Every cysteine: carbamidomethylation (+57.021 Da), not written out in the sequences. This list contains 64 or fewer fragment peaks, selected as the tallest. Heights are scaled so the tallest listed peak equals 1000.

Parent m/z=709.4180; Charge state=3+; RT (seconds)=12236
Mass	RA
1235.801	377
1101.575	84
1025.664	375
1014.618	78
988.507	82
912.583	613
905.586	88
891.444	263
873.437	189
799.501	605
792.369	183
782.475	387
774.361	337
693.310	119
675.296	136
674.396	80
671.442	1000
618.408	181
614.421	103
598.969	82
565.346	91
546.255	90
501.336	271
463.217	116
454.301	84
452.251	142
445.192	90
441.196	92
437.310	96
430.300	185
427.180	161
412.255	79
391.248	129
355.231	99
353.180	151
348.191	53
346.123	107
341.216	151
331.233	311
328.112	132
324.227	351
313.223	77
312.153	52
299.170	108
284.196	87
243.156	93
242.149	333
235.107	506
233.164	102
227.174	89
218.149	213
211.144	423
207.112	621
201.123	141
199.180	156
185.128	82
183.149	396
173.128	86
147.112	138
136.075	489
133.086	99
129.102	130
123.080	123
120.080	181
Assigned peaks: 147.112 [y1+], 218.149 [y2+], 331.233 [y3+], 430.300 [y4+], 501.336 [y5+], 614.421 [y6+], 671.442 [y7+], 799.501 [y8+], 912.583 [y9+], 1025.664 [y10+], 1235.801 [y12+], 618.408 [y12++], 235.107 [b2+], 348.191 [b3+], 463.217 [b4+], 693.310 [b6+], 792.369 [b7+], 891.444 [b8+], 1101.575 [b10+], 129.102 [y1-H2O+], 201.123 [y2-NH3+], 313.223 [y3-H2O+], 782.475 [y8-NH3+], 675.296 [b6-H2O+], 774.361 [b7-H2O+], 873.437 [b8-H2O+], 207.112 [a2+], 183.149 [internal PI-CO], 185.128 [internal LA], 199.180 [internal IL-CO], 211.144 [internal PI], 227.174 [internal IL], 242.149 [internal LQ], 284.196 [internal LAV], 299.170 [internal LQG], 324.227 [internal PIL], 328.112 [internal DQ[+0.9840]T-H2O], 341.216 [internal GLAV], 346.123 [internal DQ[+0.9840]T], 355.231 [internal LLQ], 412.255 [internal LLQG], 437.310 [internal PILL], 445.192 [internal DQ[+0.9840]TV], 136.075 [imm Y]
Potential peptides:
1) AYLDQ[+0.9840]TVVPILLQGLAVLAK, probability 0.99
Modifications: deamidation on Q5
Calculated mass: 2125.2398 Da
Backbone bonds with an ion: 16 of 19
Protein match: Protein dpy-30 homolog (DPY30, Q9C005)
Residues: 55-74
Observed mass: 2125.232 Da
Residues whose order the peaks leave open: A1-Y2, Q5-T6, P9-I10

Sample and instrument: The analysed material came from Homo sapiens. The sample: run type: fraction series; strain: HEK293; material: cells; dose: 1 mg peptide; fraction: 03. Digest: trypsin. Precursors were fragmented using HCD.